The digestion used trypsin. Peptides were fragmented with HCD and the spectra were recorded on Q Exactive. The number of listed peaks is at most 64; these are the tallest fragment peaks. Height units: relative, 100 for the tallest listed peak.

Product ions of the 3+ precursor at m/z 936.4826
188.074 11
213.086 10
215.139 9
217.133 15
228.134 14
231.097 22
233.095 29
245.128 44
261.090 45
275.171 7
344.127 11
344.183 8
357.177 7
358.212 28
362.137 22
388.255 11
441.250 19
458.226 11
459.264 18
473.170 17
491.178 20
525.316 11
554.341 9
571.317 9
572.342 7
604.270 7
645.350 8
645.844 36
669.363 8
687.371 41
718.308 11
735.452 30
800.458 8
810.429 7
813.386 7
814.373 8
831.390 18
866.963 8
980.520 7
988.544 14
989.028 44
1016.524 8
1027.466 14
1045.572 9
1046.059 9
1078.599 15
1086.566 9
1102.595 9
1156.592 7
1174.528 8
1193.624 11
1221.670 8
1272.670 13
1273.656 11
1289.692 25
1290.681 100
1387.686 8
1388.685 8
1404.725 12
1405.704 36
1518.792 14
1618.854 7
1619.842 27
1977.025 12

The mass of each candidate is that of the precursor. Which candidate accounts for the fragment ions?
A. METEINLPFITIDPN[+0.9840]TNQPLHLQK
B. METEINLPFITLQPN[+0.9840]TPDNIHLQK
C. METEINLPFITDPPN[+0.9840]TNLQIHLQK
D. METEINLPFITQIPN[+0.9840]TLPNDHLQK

A. How many b and y ions does each candidate match? 23 for A, 18 for B, 17 for C and 17 for D.

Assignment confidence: 95%
Fragment assignments: 213.09: DP internal, 215.14: IT internal, 217.13: PF-CO internal, 228.13: IN internal, 231.10: ET internal, 233.10: a2, 245.13: PF internal, 261.09: b2, 275.17: y2, 344.13: b3-H2O, 344.18: TEI internal, 357.18: EIN internal, 358.21: LPF internal, 362.14: b3, 388.26: y3, 458.23: TEIN internal, 459.26: PFIT internal, 473.17: b4-H2O, 491.18: b4, 525.32: y4, 572.34: PFITI internal, 604.27: b5, 645.84: y11²⁺, 687.37: PFITID internal, 718.31: b6, 735.45: y6, 810.43: y14²⁺, 813.39: b7-H2O, 814.37: b7-NH3, 831.39: b7, 866.96: y15²⁺, 980.52: y17-NH3²⁺, 989.03: y17²⁺, 1045.57: y18²⁺, 1078.60: y9, 1102.60: y19²⁺, 1193.62: y10, 1272.67: y11-H2O, 1273.66: y11-NH3, 1290.68: y11, 1387.69: y12-H2O, 1388.69: y12-NH3, 1405.70: y12, 1518.79: y13, 1619.84: y14, 1977.03: y17